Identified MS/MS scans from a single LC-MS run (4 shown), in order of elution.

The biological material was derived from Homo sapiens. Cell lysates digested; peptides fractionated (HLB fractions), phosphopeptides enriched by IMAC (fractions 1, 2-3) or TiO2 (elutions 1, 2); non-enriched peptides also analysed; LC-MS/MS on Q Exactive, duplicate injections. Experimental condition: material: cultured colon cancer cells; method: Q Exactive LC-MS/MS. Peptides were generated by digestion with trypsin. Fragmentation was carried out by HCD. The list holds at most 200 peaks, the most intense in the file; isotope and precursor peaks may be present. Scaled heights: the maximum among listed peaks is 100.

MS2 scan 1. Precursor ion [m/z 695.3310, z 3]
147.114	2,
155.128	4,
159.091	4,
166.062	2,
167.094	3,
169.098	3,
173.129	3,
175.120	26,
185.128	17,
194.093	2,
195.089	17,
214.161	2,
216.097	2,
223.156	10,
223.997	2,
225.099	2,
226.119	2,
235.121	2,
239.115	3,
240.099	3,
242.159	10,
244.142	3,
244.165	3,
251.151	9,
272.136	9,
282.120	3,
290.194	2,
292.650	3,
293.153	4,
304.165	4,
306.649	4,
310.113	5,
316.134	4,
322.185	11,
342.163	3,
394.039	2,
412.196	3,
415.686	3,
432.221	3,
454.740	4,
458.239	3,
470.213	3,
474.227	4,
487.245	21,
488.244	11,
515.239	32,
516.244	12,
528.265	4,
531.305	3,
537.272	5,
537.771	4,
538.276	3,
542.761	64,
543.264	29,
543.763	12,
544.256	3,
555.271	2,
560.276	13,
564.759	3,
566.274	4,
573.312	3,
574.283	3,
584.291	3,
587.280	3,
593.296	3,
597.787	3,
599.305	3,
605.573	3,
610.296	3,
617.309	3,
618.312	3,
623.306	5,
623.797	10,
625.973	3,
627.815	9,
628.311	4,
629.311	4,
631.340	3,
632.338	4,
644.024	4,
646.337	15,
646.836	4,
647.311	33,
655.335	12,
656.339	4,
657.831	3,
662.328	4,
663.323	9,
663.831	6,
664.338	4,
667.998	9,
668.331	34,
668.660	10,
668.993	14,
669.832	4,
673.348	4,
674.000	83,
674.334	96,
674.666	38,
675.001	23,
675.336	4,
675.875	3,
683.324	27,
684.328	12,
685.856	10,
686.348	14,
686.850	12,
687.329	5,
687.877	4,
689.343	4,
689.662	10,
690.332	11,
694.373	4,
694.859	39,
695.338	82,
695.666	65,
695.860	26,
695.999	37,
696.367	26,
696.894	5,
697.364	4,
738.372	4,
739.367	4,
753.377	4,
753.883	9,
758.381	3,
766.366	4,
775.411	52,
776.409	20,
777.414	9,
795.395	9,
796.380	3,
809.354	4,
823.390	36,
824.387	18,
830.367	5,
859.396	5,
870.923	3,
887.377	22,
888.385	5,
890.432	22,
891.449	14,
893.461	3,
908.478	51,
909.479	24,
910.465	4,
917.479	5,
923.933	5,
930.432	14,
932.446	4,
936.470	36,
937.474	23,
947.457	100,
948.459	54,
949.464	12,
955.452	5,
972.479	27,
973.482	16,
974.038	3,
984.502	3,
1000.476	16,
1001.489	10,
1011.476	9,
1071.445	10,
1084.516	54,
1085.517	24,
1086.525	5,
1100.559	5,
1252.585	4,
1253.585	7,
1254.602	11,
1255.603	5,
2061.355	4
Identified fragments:
mz,ion
159.091,W immonium
167.094,int. HG-CO
169.098,int. PA
175.120,y1
195.089,int. HG
216.097,int. SQ
223.156,int. IH-CO
244.142,a2
251.151,int. IH
272.136,b2
304.165,y2
306.649,b5++
310.113,int. HGD
316.134,int. PAM[Oxidation]
342.163,b6++
412.196,int. GWPA
415.686,b7++
432.221,y3
474.227,y8++
487.245,a4
488.244,a4 iso1
515.239,b4
516.244,b4 iso1
542.761,y9++
543.264,y9++ iso1
543.763,y9++ iso2
560.276,y4
597.787,b11++
599.305,y10++
627.815,y11++
628.311,y11++ iso1
647.311,y5
655.335,a6
656.339,a6 iso1
674.000,p-CH4SO+++
674.334,p-CH4SO+++ iso1
674.666,p-CH4SO+++ iso2
675.001,p-CH4SO+++ iso3
683.324,b6
684.328,b6 iso1
689.662,p-NH3+++
758.381,y6-NH3
766.366,b7-CH4SO
775.411,y6
776.409,y6 iso1
777.414,y6 iso2
823.390,b8-CH4SO
824.387,b8-CH4SO iso1
830.367,b7
859.396,a8
887.377,b8
888.385,b8 iso1
890.432,y7
930.432,y8-NH3
936.470,b9-CH4SO
937.474,b9-CH4SO iso1
947.457,y8
948.459,y8 iso1
949.464,y8 iso2
955.452,b17++
972.479,a9
973.482,a9 iso1
1000.476,b9
1084.516,y9
1085.517,y9 iso1
1086.525,y9 iso2
1254.602,y11
1255.603,y11 iso1
Peptide call: RDGWPAM[Oxidation]GIHGDKSQQER
Certainty: secure
Modifications: oxidation on M7; Error: +2.8 ppm; Protein: Probable ATP-dependent RNA helicase DDX5 (DDX5, P17844); Protein positions: 363-380; Precursor neutral mass: 2082.971 Da

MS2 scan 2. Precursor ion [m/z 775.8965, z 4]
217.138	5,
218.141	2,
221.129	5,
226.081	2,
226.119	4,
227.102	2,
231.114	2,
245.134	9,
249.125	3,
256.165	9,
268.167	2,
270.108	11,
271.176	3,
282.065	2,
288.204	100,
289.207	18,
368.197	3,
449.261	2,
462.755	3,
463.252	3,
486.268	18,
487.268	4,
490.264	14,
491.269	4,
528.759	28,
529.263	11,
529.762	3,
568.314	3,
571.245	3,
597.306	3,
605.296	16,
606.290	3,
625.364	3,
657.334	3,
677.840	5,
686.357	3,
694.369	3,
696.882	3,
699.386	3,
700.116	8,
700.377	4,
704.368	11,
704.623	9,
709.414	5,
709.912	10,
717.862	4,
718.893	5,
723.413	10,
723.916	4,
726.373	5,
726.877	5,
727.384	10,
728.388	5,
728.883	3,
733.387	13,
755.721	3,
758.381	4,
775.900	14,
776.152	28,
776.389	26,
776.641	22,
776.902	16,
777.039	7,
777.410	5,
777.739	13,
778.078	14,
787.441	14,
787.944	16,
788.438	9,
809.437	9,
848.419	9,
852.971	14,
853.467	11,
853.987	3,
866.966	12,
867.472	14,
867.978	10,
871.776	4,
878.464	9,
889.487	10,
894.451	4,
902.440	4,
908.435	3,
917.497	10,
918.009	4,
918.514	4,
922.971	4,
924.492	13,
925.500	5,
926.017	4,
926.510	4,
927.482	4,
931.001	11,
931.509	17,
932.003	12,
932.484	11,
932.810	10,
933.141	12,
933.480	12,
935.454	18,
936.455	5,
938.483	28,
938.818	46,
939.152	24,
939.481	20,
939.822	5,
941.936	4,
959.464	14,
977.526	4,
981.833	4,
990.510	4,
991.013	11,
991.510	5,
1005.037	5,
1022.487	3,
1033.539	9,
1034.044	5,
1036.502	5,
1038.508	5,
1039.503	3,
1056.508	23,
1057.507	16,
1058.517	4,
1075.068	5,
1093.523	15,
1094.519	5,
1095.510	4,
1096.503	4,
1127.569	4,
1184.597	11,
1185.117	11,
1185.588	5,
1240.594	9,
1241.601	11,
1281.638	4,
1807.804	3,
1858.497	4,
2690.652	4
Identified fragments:
mz,ion
245.134,y6+++
268.167,int. GPI
270.108,b3-H2O
271.176,y2-NH3
288.204,y2
289.207,y2 iso1
490.264,y4
491.269,y4 iso1
605.296,y5
733.387,y6
775.900,p++++
776.152,p++++ iso1
848.419,y7
866.966,b17++
867.472,b17++ iso1
867.978,b17++ iso2
908.435,y17++
931.001,b18++
931.509,b18++ iso1
932.003,b18++ iso2
935.454,y8
936.455,y8 iso1
938.483,y26+++
938.818,y26+++ iso1
939.152,y26+++ iso2
939.481,y26+++ iso3
1036.502,y9
1075.068,b21-NH3++
1093.523,y10
1094.519,y10 iso1
1184.597,b23++
1240.594,y11
1241.601,y11 iso1
1281.638,y23++
Peptide call: GTEPGPIRPSHRPGPPVQFGTSDKDSDLR
Certainty: probable
Modifications: none; Error: +2.7 ppm; Protein: Protein PRRC2A (PRRC2A, P48634); Protein positions: 1744-1772; Precursor neutral mass: 3099.557 Da

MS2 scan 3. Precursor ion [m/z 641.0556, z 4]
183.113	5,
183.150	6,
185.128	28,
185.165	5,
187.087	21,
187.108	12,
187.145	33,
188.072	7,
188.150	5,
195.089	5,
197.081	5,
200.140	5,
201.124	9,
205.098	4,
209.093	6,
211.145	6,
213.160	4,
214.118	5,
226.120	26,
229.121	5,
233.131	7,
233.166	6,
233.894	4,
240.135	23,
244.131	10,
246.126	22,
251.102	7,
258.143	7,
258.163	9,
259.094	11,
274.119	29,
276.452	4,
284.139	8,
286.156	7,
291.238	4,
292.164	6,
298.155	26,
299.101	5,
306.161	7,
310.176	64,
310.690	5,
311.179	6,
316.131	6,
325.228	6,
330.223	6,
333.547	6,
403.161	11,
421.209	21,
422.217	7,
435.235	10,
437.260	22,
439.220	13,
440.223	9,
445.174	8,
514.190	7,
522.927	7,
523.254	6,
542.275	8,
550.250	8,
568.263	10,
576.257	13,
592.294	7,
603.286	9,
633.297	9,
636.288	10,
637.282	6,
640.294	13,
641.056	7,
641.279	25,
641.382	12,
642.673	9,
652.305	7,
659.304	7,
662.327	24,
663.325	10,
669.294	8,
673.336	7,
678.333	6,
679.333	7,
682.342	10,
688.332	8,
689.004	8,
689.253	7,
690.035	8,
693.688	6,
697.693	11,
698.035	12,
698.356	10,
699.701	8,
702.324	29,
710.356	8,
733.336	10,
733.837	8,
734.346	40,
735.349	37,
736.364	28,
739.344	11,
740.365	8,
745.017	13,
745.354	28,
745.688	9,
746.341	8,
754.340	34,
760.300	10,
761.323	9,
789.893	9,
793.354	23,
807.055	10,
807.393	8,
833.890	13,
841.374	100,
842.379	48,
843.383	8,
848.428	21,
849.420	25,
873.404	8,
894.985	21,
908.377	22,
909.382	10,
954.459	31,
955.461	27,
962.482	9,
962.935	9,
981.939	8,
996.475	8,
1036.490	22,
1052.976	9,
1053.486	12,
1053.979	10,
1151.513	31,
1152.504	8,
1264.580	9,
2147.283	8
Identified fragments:
mz,ion
292.164,y2-H2O
310.176,y2
311.179,y2 iso1
403.161,int. SWE
421.209,y3-H2O
422.217,y3-H2O iso1
439.220,y3
445.174,int. WEE
550.250,y4-H2O
568.263,y4
603.286,b14+++
641.056,p++++
702.324,y16+++
745.017,y17+++
745.354,y17+++ iso1
745.688,y17+++ iso2
754.340,y5
807.055,y18+++
807.393,y18+++ iso1
841.374,y6
842.379,y6 iso1
843.383,y6 iso2
954.459,y7
955.461,y7 iso1
1052.976,y16++
1053.486,y16++ iso1
1053.979,y16++ iso2
Peptide call: [Carbamyl]-VWKDYDRDKDDKISWEEYK
Certainty: secure
Modifications: carbamylation on the N-terminus; Error: +2.4 ppm; Protein: Reticulocalbin-1 (RCN1, Q15293); Protein positions: 123-141; Precursor neutral mass: 2560.193 Da

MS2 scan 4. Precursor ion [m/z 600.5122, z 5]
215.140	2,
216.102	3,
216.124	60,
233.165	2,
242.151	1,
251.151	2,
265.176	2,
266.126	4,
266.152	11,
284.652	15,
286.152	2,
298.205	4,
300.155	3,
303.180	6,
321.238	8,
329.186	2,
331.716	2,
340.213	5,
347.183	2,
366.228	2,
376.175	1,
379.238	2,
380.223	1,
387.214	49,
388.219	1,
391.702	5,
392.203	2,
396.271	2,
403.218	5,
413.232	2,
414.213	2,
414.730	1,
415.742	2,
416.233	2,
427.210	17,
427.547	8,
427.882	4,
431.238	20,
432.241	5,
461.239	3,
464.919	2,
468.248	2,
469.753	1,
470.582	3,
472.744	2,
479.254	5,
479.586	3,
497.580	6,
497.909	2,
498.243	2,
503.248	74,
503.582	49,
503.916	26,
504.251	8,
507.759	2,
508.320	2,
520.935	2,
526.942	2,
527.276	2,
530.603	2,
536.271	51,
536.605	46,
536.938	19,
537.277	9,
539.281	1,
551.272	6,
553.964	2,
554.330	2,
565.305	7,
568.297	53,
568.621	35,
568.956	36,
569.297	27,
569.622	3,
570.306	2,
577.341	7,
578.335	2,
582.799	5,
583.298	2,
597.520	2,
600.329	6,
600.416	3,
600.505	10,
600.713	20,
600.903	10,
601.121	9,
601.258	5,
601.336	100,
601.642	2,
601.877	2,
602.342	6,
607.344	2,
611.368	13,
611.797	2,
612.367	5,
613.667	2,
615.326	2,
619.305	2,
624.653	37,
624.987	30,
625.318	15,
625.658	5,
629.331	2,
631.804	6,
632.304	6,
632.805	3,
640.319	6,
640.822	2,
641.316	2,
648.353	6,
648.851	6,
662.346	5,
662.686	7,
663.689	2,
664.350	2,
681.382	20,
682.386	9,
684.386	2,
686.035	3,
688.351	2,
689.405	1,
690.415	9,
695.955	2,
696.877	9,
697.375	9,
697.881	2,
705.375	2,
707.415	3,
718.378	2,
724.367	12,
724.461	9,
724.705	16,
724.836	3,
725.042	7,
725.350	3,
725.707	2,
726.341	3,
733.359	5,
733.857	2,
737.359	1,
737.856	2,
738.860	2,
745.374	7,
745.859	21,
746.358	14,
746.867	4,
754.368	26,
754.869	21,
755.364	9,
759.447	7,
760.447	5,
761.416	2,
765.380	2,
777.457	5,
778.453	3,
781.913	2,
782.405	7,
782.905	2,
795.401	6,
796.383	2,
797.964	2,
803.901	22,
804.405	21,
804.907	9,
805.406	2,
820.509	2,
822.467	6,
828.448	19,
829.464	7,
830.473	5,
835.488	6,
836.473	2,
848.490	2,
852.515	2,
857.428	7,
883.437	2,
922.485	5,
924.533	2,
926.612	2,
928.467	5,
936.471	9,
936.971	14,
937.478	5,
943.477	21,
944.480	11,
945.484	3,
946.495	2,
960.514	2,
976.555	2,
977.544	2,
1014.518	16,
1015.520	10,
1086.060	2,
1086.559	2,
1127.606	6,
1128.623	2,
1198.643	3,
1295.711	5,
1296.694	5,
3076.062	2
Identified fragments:
mz,ion
216.124,y3++
251.151,int. IH
266.126,int. HQ
266.152,int. PPA
284.652,y4++
286.152,b2
300.155,int. LAD
303.180,y2
379.238,int. PPAL
391.702,b6++
392.203,b6++ iso1
414.213,y3-NH3
414.730,y6++
427.210,b10+++
427.547,b10+++ iso1
427.882,b10+++ iso2
431.238,y3
432.241,y3 iso1
461.239,b7-NH3++
464.919,y12+++
468.248,int. PALAD
469.753,b7++
503.248,b12+++
503.582,b12+++ iso1
503.916,b12+++ iso2
504.251,b12+++ iso3
507.759,y8++
536.271,b13+++
536.605,b13+++ iso1
536.938,b13+++ iso2
537.277,b13+++ iso3
551.272,y4-NH3
565.305,int. PPALAD
568.297,y4
568.621,b14+++
568.956,b14+++ iso1
569.297,y24^5
582.799,b9++
583.298,b9++ iso1
624.653,b16+++
624.987,b16+++ iso1
625.318,b16+++ iso2
625.658,b16+++ iso3
631.804,b10-NH3++
632.304,b10-NH3++ iso1
632.805,b10-NH3++ iso2
640.319,b10++
640.822,b10++ iso1
648.353,y11++
648.851,y11++ iso1
662.346,b17+++
662.686,b17+++ iso1
664.350,y5-NH3
681.382,y5
682.386,y5 iso1
686.035,b18+++
688.351,b11-NH3++
696.877,y12++
697.375,y12++ iso1
697.881,y12++ iso2
724.367,b19+++
724.705,b19+++ iso1
725.042,b19+++ iso2
745.374,b12-H2O++
745.859,b12-NH3++
746.358,b12-NH3++ iso1
754.368,b12++
754.869,b12++ iso1
755.364,b12++ iso2
765.380,b6-NH3
782.405,b6
795.401,b13-NH3++
803.901,b13++
804.405,b13++ iso1
804.907,b13++ iso2
805.406,b13++ iso3
828.448,y6
936.471,b16++
936.971,b16++ iso1
937.478,b16++ iso2
943.477,y7
944.480,y7 iso1
945.484,y7 iso2
946.495,y7 iso3
1014.518,y8
1015.520,y8 iso1
1086.060,b19++
1086.559,b19++ iso1
1127.606,y9
1198.643,y10
1295.711,y11
Peptide call: RERPQDRPEDLDVPPALADFIHQQR
Certainty: secure
Modifications: none; Error: +2.6 ppm; Protein: Exosome complex component 10 (EXOSC10, Q01780); Protein positions: 221-245; Precursor neutral mass: 2997.525 Da